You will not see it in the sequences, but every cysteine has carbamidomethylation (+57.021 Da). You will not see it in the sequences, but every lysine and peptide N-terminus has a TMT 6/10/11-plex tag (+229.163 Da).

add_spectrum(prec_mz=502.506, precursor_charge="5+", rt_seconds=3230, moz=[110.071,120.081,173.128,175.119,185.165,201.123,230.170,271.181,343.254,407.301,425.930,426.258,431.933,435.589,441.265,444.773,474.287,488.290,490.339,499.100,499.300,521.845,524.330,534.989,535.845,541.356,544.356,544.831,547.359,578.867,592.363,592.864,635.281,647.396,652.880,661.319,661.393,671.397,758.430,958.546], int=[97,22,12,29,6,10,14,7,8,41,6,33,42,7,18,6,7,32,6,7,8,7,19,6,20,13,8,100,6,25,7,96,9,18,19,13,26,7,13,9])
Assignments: 110.071: Imm-H | 120.081: Imm-F | 173.128: int(LS-CO) | 175.119: y1 | 201.123: int(LS) | 230.170: intact tag | 271.181: y4^2 | 343.254: b1 | 407.301: b3^2 | 441.265: b7^3 | 444.773: y7^2 | 474.287: b8^3 | 488.290: y8^2 | 499.100: parent-NH3^5 | 499.300: parent-NH3^5 isotope | 524.330: y4-NH3 | 535.845: b5^2 | 541.356: y4 | 544.831: y9^2 | 592.864: b6^2 | 652.880: b7-NH3^2 | 661.393: b7^2 | 671.397: y5-NH3 | 758.430: y6-NH3 | 958.546: y8-NH3
Putative peptide: IIKPCNHVLSLSFPIRR (99%)
Modified residues: only the fixed ones; Intensity explained: 76%; Bonds covered: 10 of 16; Taxon: Mus musculus; Precursor neutral mass: 2507.494 Da; Residues the ladder does not order: I2-K3, P4-C5, L11-F13, P14-R16

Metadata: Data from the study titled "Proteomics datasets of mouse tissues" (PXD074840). The sample material stems from Mus musculus. Sample details: strain: C57BL/6N; sex: male and female mixed in TMT set. Digestion of the proteins employed trypsin. The peptide ions were fragmented by HCD; the mass spectrometer was Orbitrap Exploris 240.